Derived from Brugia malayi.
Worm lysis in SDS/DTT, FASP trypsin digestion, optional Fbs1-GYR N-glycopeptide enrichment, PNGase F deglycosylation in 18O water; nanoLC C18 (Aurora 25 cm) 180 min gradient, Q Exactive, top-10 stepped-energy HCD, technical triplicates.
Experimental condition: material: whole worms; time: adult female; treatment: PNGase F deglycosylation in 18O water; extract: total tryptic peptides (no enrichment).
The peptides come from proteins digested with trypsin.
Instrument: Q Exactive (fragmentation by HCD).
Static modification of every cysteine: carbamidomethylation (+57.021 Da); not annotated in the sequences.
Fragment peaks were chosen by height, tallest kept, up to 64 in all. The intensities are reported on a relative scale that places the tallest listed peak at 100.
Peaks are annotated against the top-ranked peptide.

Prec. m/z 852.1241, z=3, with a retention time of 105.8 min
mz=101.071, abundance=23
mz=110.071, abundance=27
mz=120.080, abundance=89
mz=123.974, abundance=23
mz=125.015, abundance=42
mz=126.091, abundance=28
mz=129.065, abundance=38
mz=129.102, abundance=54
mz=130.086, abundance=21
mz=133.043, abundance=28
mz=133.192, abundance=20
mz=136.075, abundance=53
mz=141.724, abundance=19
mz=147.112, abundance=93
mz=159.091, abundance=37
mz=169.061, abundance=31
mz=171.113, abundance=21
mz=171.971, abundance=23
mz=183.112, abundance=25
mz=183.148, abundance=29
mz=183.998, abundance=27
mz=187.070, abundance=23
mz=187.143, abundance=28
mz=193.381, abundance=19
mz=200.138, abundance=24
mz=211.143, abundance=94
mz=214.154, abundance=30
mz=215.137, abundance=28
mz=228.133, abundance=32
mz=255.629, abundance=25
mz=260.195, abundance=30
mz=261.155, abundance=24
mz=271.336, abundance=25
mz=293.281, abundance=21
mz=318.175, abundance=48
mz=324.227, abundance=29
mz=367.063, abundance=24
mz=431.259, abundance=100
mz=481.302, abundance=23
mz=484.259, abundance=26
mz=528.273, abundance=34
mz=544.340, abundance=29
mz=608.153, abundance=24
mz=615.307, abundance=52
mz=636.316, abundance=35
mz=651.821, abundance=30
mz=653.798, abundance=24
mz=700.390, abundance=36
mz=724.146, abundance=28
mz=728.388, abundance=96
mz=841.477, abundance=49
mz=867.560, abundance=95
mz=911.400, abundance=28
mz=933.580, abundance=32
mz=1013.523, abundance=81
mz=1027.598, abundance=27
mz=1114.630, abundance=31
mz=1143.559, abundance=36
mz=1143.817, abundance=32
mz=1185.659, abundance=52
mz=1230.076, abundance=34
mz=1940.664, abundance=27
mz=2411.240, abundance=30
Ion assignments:
ion	m/z
y1	147.11
y2	261.16
y3	318.18
y4	431.26
y5	544.34
y8	867.56
y9	1027.60
y10	1114.63
y11	1185.66
b4	528.27
b5	615.31
b6	728.39
b7	841.48
b9	1013.52
y1-H2O	129.10
y1-NH3	130.09
PLL internal	324.23
CPLL internal	484.26
immonium Q	101.07
immonium C(cam)	133.04
Peptide call: RELESLLGDEQVASCPLLILGNK (99%)
Mods: only the fixed ones
Calculated mass: 2553.3472 Da
Share of listed intensity explained: 42%
Cleavages seen: 14 of 22
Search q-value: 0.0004
Protein's organism: Brugia malayi